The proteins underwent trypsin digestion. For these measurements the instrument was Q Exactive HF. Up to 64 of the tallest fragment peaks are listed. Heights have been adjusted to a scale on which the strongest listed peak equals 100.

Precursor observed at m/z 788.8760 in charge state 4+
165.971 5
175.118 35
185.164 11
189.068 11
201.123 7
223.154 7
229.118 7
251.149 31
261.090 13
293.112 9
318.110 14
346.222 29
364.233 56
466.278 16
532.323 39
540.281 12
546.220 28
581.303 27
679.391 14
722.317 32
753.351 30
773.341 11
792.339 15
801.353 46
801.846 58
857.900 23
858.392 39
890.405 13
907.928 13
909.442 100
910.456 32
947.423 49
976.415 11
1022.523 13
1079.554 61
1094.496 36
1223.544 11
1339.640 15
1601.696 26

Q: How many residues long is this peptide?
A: It has 28 residues.

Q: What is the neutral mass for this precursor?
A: The neutral mass is 3151.475 Da, from (m/z − 1.00728) × 4.

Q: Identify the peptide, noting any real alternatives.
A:
- HIIPAFDDLGMEVIGTGYEFGHGDDYKR	high

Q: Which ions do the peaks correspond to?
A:
175.12: y1
189.07: internal-GM
201.12: internal-DL-CO
223.15: a2
229.12: internal-DL
251.15: b2
261.09: internal-ME
293.11: internal-YE
318.11: internal-GME
346.22: b3-H2O
364.23: b3
466.28: y3
532.32: b5
540.28: b10^2
546.22: internal-PAFDD
581.30: y4
679.39: b6
722.32: y12^2
753.35: y6
792.34: y14-H2O^2
801.35: y14^2
857.90: y15^2
890.41: y7
909.44: b8
947.42: y8
1022.52: b9
1079.55: b10
1094.50: y9
1223.54: y10
1339.64: b12
1601.70: y14

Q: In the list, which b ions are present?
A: b2, b3, b5, b6, b8, b9, b10 and b12.

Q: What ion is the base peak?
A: The ion b8 gives the peak at m/z 909.442; it corresponds to the first 8 residues (HIIPAFDD), charge 1+.